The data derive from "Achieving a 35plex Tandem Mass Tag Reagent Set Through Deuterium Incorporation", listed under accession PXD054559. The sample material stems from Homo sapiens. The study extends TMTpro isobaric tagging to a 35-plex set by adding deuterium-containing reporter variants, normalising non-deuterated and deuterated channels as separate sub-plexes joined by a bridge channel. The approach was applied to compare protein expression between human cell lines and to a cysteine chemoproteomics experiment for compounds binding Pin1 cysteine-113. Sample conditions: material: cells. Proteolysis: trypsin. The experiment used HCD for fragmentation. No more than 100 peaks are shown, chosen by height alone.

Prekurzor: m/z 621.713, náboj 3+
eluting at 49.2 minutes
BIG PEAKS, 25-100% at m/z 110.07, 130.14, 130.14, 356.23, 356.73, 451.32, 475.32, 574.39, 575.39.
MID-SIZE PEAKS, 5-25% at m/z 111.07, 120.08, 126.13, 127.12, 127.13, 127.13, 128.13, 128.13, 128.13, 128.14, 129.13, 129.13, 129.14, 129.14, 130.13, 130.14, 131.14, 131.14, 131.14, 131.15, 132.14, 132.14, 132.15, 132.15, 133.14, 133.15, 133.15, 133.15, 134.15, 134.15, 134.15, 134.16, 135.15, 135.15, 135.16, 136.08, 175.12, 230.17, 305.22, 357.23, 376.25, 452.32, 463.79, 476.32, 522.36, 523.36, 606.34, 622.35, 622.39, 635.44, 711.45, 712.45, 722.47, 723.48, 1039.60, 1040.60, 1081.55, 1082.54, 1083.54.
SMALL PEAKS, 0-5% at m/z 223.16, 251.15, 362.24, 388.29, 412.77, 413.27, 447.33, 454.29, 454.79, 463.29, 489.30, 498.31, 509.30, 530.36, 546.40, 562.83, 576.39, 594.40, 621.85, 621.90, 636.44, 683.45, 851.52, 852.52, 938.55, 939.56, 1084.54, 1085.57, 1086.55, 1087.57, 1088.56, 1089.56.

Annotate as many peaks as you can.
{"451.32": "y1 +K(tmtpro)", "522.36": "y2 +A", "635.44": "y3 +L", "722.47": "y4 +S", "851.52": "y5 +E", "938.55": "y6 +S", "1039.60": "y7 +T", "362.24": "b1 +(tmtpro)-G", "475.32": "b2 +I", "574.39": "b3 +V", "711.45": "b4 +H", "356.23": "b4²⁺", "412.77": "b5²⁺ +I", "463.29": "b6²⁺ +T", "454.29": "b6-H2O²⁺", "447.33": "a2", "546.40": "a3", "683.45": "a4", "223.16": "int HI-CO", "251.15": "int HI", "110.07": "H immonium", "305.22": "whole tag", "126.13": "reporter ion", "127.12": "reporter ion", "127.13": "reporter ion", "127.13": "reporter ion", "128.13": "reporter ion", "128.13": "reporter ion", "128.13": "reporter ion", "128.14": "reporter ion", "129.13": "reporter ion", "129.13": "reporter ion", "129.14": "reporter ion", "129.14": "reporter ion", "130.13": "reporter ion", "130.14": "reporter ion", "130.14": "reporter ion", "130.14": "reporter ion", "131.14": "reporter ion", "131.14": "reporter ion", "131.14": "reporter ion", "131.15": "reporter ion", "132.14": "reporter ion", "132.14": "reporter ion", "132.15": "reporter ion", "132.15": "reporter ion", "133.14": "reporter ion", "133.15": "reporter ion", "133.15": "reporter ion", "133.15": "reporter ion", "134.15": "reporter ion", "134.15": "reporter ion", "134.15": "reporter ion", "134.16": "reporter ion", "135.15": "reporter ion", "135.15": "reporter ion", "135.16": "reporter ion", "111.07": "H immonium M+1", "356.73": "b4²⁺ M+1", "357.23": "b4²⁺ M+2", "413.27": "b5²⁺ M+1", "452.32": "y1 M+1", "454.79": "b6-H2O²⁺ M+1", "463.79": "b6²⁺ M+1", "476.32": "b2 M+1", "523.36": "y2 M+1", "575.39": "b3 M+1", "576.39": "b3 M+2", "636.44": "y3 M+1", "712.45": "b4 M+1", "723.48": "y4 M+1", "939.56": "y6 M+1"}

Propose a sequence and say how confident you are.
{"(tmtpro)-GIVHITSESLAK(tmtpro)": "99%"}